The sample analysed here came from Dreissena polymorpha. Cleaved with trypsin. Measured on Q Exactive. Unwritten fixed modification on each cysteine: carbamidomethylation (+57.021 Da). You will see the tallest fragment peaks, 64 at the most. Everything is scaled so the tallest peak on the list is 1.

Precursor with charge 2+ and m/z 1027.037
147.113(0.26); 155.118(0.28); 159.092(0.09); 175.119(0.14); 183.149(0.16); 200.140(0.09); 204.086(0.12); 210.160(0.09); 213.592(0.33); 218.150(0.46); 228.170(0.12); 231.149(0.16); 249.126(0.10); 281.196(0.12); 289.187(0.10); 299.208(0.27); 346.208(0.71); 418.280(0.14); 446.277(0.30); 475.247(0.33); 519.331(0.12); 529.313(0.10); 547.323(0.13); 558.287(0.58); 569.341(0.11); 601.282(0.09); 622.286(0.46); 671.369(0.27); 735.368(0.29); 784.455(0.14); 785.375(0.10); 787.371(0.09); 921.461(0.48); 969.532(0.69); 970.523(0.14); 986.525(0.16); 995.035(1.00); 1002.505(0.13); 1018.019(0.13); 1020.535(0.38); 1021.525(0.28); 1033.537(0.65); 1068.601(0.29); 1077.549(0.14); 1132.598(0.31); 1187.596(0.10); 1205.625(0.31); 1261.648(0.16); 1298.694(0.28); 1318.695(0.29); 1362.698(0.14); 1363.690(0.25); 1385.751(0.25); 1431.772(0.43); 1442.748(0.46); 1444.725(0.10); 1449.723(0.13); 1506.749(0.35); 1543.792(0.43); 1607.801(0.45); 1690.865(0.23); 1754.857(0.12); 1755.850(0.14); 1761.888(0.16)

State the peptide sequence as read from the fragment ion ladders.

Taking the precursor at m/z 1027.037 with its charge of 2+, we get a neutral mass of 2052.059 Da.

Starting from water plus a proton (19.018), the y series reads from the C-terminus:
y1 147.113: +128.095 = K
y2 218.150: +71.037 = A
y3 289.187: +71.037 = A
y4 346.208: +57.021 = G
y5 475.247: +129.039 = E
y6 622.286: +147.039 = M(+15.99)
y7 735.368: +113.082 = L/I
y? 1033.537: +298.169 = a gap that this step does not resolve
y? 1132.598: +99.061 = V
y? 1261.648: +129.050 = E
y? 1362.698: +101.050 = T
y? 1449.723: +87.025 = S
y? 1506.749: +57.026 = G
y? 1607.801: +101.052 = T
y? 1754.857: +147.056 = F
Step from the last y ion to MH+: 298.21 = a gap that this step does not resolve

b ions read from the N-terminal end; the starting point is a proton (1.007):
b2 228.170: +227.163 = perhaps K + V (order unknown)
b3 299.208: +71.038 = A
b4 446.277: +147.069 = F
b5 547.323: +101.046 = T
b? 921.461: +374.138 = a gap that this step does not resolve
b? 1020.535: +99.074 = V
b? 1077.549: +57.014 = G
b? 1205.625: +128.076 = Q
b? 1318.695: +113.070 = L/I
b? 1431.772: +113.077 = L/I

What the steps support is [227.163]AFTGSTEVGQLLM[+15.9949]EGAAK; they leave the rest open. Mass does not tell L from I, so L stands for either.

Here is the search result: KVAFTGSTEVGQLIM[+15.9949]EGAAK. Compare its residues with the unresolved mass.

KV weighs 227.163, for the gap of 227.163.
The whole peptide comes to 2052.056 Da, against 2052.059 measured.

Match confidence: secure
Annotation: 147.113 [y1] | 218.150 [y2] | 289.187 [y3] | 346.208 [y4] | 475.247 [y5] | 622.286 [y6] | 735.368 [y7] | 1033.537 [y10] | 1132.598 [y11] | 1261.648 [y12] | 1362.698 [y13] | 1449.723 [y14] | 1506.749 [y15] | 1607.801 [y16] | 1754.857 [y17] | 228.170 [b2] | 299.208 [b3] | 446.277 [b4] | 547.323 [b5] | 921.461 [b9] | 1020.535 [b10] | 1077.549 [b11] | 1205.625 [b12] | 1318.695 [b13] | 1431.772 [b14] | 200.140 [y2-H2O] | 671.369 [y7-CH4SO] | 784.455 [y8-CH4SO] | 969.532 [y10-CH4SO] | 1068.601 [y11-CH4SO] | 558.287 [y11-NH3 2+] | 1298.694 [y13-CH4SO] | 1442.748 [y15-CH4SO] | 1543.792 [y16-CH4SO] | 1690.865 [y17-CH4SO] | 210.160 [b2-H2O] | 281.196 [b3-H2O] | 529.313 [b5-H2O] | 1187.596 [b12-H2O] | 418.280 [a4] | 519.331 [a5] | 995.035 [precursor-CH4SO 2+] | 1018.019 [precursor-H2O 2+] | 1755.850 [y17 iso1]